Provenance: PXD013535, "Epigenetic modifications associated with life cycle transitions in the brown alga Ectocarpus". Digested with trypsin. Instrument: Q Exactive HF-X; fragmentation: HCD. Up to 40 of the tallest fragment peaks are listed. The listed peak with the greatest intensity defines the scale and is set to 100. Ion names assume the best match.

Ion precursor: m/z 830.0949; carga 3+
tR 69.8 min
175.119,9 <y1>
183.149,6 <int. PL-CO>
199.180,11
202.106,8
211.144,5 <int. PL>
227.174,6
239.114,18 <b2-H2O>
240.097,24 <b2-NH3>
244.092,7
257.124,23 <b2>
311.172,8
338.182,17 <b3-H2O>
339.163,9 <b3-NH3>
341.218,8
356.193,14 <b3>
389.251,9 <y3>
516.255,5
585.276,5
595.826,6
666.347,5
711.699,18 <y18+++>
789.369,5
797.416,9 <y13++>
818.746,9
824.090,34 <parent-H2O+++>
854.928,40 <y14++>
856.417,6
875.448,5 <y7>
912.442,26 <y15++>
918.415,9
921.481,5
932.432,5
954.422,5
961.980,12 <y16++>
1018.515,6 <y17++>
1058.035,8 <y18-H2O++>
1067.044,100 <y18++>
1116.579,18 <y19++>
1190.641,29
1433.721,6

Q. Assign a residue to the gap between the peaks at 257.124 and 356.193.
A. Gap of 99.069 observed, consistent with residue mass 99.068 for valine (V).

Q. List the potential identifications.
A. {"QQVPLVN[Deamidated]DRFSAKEELEDLTR": 0.99}